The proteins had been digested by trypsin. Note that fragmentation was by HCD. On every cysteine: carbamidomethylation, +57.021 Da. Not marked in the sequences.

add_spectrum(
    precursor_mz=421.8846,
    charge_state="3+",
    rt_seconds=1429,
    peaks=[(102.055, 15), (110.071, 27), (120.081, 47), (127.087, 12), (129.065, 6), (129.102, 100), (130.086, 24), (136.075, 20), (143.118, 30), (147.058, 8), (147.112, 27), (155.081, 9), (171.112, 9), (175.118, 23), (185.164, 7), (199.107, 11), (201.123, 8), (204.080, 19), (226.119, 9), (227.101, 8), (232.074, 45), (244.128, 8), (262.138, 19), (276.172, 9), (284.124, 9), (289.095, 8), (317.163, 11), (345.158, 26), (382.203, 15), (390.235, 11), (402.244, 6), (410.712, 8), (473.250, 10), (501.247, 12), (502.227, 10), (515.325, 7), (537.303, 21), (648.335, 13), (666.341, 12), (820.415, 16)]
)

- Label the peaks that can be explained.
  147.112 y1; 262.138 y2; 390.235 y3; 537.303 y4; 666.341 y5; 382.203 y6²⁺; 820.415 y7; 410.712 y7²⁺; 232.074 b2; 345.158 b3; 501.247 b5; 129.102 y1-H2O; 130.086 y1-NH3; 244.128 y2-H2O; 648.335 y5-H2O; 147.058 a1; 204.080 a2; 317.163 a3; 473.250 a5; 127.087 internal GP-CO; 143.118 internal GI-CO; 155.081 internal GP; 171.112 internal GI; 199.107 internal PE-CO; 227.101 internal PE; 276.172 internal FK; 284.124 internal GPE; 102.055 Imm-E; 120.081 Imm-F

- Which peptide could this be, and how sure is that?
  - (carb)-MGIVGPEFKDK, near certain

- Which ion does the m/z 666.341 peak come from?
  The ion y5 accounts for m/z 666.341: the last 5 residues (EFKDK), charge 1+.

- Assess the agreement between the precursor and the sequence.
  The theoretical value, m/z 421.8849, yields a relative error of -0.7 ppm.

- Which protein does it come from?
  Plectin (PLEC, Q15149), residues 4130 to 4140.

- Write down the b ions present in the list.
  b2, b3 and b5.